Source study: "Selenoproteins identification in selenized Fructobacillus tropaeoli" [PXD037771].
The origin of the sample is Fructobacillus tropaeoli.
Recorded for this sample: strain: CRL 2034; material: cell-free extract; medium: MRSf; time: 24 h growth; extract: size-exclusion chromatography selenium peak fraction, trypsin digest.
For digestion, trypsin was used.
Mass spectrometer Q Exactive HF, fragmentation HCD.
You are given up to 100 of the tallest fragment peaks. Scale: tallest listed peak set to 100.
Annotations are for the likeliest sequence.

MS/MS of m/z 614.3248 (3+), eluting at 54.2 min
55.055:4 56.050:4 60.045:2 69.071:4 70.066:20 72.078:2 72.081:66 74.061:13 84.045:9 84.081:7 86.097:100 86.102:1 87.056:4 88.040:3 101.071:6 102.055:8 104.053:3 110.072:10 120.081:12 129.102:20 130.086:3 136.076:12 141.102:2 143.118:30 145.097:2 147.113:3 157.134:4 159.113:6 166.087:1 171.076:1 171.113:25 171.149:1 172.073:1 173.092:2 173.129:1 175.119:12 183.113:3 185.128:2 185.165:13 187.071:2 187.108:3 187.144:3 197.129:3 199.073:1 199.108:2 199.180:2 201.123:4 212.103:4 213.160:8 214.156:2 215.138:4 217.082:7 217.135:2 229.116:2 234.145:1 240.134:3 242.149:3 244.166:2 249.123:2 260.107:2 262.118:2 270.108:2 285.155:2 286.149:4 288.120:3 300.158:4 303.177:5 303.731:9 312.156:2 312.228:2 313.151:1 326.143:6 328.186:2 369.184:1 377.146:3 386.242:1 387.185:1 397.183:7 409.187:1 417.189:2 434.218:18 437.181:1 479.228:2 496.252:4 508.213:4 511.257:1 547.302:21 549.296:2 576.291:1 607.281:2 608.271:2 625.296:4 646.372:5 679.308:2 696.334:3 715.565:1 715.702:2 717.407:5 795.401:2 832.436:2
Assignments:
- y1, 175.119
- y2, 303.177
- y3, 434.218
- y4, 547.302
- y5, 646.372
- y6, 717.407
- y7, 832.436
- b2, 171.113
- b3, 300.158
- b5, 511.257
- b6, 625.296
- b7, 696.334
- b8, 795.401
- y2-NH3, 286.149
- y3-NH3, 417.189
- b6-H2O, 607.281
- b6-NH3, 608.271
- b7-NH3, 679.308
- a2, 143.118
- int. VI-CO, 185.165
- int. DA, 187.071
- int. IT-CO, 187.144
- int. IT-H2O, 197.129
- int. TD-H2O, 199.073
- int. PN, 212.103
- int. VI, 213.160
- int. IT, 215.138
- int. TD, 217.082
- int. MQ, 260.107
- int. TDA-H2O, 270.108
- int. NAV, 285.155
- int. TDA, 288.120
- int. TDAV, 387.185
- int. PNNA, 397.183
- int. PNNAV, 496.252
- immonium P, 70.066
- immonium V, 72.081
- immonium T, 74.061
- immonium E-H2O, 84.045
- immonium L/I, 86.097
- immonium N, 87.056
- immonium D, 88.040
- immonium Q, 101.071
- immonium E, 102.055
- immonium M, 104.053
Candidate: AVEPNNAVITDAVLMQR, firm, 99%
Monoisotopic mass: 1839.9513 Da
Share of listed intensity explained: 71%
Bonds covered: 13 of 16
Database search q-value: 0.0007
Source protein: Large ribosomal subunit protein uL4 (rplD, A0A3F3H028)
Location: 25-41
Precursor neutral mass: 1839.953 Da
Termini: one end was not made by the enzyme
Order not fixed by the main ion series: A1-V2, P4-N5, I9-T10